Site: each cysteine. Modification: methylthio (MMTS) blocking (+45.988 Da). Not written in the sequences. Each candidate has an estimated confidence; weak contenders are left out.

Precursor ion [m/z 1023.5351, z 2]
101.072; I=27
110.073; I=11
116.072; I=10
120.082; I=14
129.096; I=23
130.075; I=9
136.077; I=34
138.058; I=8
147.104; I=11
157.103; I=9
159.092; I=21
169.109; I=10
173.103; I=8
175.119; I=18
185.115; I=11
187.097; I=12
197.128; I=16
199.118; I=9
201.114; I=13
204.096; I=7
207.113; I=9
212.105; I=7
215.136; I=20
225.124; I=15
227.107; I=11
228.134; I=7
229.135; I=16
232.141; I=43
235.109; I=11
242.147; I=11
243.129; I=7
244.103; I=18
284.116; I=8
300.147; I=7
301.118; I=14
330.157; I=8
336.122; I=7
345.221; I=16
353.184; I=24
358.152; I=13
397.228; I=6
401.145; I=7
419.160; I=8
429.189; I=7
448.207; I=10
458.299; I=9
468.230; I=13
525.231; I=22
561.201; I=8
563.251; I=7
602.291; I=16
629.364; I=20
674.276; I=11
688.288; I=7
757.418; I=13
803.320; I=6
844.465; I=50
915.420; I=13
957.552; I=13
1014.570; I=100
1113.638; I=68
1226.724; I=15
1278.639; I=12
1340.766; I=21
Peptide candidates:
* ELQDGYNIVGLSQGNLIGR, probability 99%
Modifications: none | Elemental formula: C88H144N26O30 | Calculated monoisotopic mass: 2045.0542 Da | Backbone bonds with an ion: 9 of 18 | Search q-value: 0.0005 | Observed mass: 2045.056 Da | Order not shown by the fragments: E1-Y6, S12-L16
Peak labels:
101.072: Q immonium
136.077: Y immonium
175.119: y1
225.124: b2-H2O
228.134: internal NI
232.141: y2
336.122: internal DGY
345.221: y3
353.184: b3-H2O
525.231: b5-H2O
688.288: b6-H2O
803.320: b7-NH3
844.465: y8
915.420: b8-H2O
957.552: y9
1014.570: y10
1113.638: y11
1226.724: y12
1340.766: y13

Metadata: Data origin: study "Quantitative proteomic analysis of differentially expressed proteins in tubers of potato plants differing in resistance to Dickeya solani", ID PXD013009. The sample was prepared from Solanum tuberosum. The enzyme used for digestion was trypsin. Acquisition was done on Q Exactive.